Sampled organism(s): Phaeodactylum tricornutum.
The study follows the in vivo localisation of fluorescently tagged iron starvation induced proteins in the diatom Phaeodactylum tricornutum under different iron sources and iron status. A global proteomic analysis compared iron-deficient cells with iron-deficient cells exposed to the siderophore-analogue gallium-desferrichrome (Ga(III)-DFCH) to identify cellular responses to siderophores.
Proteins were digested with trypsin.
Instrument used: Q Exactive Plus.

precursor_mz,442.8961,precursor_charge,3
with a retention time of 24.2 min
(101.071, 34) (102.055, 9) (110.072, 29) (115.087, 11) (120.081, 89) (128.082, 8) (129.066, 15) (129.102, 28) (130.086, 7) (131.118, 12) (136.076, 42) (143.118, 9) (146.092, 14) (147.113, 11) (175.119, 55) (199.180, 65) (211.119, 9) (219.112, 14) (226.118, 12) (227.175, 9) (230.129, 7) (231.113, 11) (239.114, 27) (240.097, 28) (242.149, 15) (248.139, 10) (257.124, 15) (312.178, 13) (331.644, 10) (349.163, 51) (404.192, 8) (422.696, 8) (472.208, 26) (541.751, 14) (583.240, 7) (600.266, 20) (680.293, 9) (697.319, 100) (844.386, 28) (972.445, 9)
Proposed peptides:
1. LLQQFPQC(cam)HR - confident, 99%
Chemical formula: C58H91N19O15S | Precursor error: +0.1 ppm | Explained intensity: 67% | Cleavages seen: 8 of 9 | Source protein: Squalene synthase (PTTT1_LOCUS10173, A0A8J9SQZ5) | Organism: Phaeodactylum tricornutum | Measured neutral mass: 1325.666 Da | Residues whose order the peaks leave open: none
Fragment matches: y5 = 697.319, imm F = 120.081, a2 = 199.180, y1 = 175.119, y5²⁺ = 349.163, imm Q = 101.071, imm H = 110.072, y6 = 844.386, y3 = 472.208, y4 = 600.266, int LQ = 242.149, int QQ = 257.124, y2 = 312.178, int PQ = 226.118, y7 = 972.445, y5-NH3 = 680.293, b2 = 227.175, int QQF = 404.192, y6²⁺ = 422.696, y4-NH3 = 583.240